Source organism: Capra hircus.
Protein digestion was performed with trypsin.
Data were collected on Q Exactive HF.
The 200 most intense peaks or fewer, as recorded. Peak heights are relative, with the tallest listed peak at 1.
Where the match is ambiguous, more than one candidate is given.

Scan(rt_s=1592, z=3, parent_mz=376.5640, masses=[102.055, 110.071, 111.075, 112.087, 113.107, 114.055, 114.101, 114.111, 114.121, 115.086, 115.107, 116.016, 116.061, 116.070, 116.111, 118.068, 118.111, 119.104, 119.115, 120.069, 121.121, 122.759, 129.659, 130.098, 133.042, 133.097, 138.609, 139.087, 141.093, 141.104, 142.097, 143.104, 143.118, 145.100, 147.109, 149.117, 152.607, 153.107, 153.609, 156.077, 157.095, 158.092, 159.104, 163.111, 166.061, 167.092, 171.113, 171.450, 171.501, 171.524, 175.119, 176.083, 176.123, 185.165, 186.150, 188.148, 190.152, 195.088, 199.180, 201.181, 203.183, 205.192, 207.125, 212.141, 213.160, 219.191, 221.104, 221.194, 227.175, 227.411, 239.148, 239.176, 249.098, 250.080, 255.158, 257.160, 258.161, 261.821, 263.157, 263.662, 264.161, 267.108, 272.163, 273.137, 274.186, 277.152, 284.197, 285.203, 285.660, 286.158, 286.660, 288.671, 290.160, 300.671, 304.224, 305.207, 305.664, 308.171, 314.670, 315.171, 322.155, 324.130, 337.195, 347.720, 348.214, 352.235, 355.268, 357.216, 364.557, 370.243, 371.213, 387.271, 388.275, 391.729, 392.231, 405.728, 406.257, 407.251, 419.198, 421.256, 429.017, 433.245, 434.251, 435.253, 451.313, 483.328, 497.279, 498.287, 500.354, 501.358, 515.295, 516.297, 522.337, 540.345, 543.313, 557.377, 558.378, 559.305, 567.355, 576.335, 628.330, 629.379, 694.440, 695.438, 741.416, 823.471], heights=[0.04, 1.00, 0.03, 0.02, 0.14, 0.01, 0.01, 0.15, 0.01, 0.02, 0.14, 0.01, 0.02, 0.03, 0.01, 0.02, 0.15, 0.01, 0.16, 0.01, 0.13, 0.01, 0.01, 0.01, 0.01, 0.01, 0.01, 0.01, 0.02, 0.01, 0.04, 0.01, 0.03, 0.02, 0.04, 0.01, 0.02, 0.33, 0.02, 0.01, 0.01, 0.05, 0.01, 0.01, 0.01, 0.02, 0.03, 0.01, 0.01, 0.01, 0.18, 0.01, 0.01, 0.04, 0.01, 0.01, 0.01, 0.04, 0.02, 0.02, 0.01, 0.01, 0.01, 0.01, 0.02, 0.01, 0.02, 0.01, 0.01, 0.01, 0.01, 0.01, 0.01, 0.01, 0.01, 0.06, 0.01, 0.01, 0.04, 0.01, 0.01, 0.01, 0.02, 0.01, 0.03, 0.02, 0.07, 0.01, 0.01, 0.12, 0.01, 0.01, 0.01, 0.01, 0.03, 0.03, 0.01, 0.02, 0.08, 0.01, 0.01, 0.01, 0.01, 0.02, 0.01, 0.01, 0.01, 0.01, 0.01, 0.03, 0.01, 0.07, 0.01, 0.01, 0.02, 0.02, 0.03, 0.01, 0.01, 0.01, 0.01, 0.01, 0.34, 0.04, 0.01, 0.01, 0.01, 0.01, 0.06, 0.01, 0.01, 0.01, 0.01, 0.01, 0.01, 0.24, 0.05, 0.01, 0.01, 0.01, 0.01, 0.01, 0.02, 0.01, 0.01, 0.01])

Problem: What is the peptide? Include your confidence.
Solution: [iTRAQ8plex]-EHGLLVR - 0.99

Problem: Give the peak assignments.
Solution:
- 175.119: y1
- 274.186: y2
- 387.271: y3
- 500.354: y4
- 557.377: y5
- 694.440: y6
- 347.720: y6++
- 434.251: b1
- 286.158: b2++
- 628.330: b3
- 314.670: b3++
- 741.416: b4
- 371.213: b4++
- 158.092: y1-NH3
- 257.160: y2-NH3
- 370.243: y3-NH3
- 483.328: y4-NH3
- 540.345: y5-NH3
- 277.152: b2-H2O++
- 305.664: b3-H2O++
- 406.257: a1
- 543.313: a2
- 143.118: internal-GL-CO
- 167.092: internal-HG-CO
- 171.113: internal-GL
- 185.165: internal-LV-CO
- 195.088: internal-HG
- 199.180: internal-LL-CO
- 213.160: internal-LV
- 227.175: internal-LL
- 284.197: internal-GLL
- 308.171: internal-HGL
- 421.256: internal-HGLL
- 102.055: imm(E)
- 110.071: imm(H)
- 112.087: imm(R-NH3)
- 113.107: reporter
- 114.111: reporter
- 114.121: reporter
- 115.107: reporter
- 116.111: reporter
- 118.111: reporter
- 119.104: reporter
- 119.115: reporter
- 121.121: reporter
- 111.075: imm(H) isotope
- 176.123: y1 isotope
- 258.161: y2-NH3 isotope
- 285.203: internal-GLL isotope
- 286.660: b2++ isotope
- 315.171: b3++ isotope
- 388.275: y3 isotope
- 435.253: b1 isotope
- 501.358: y4 isotope
- 558.378: y5 isotope
- 695.438: y6 isotope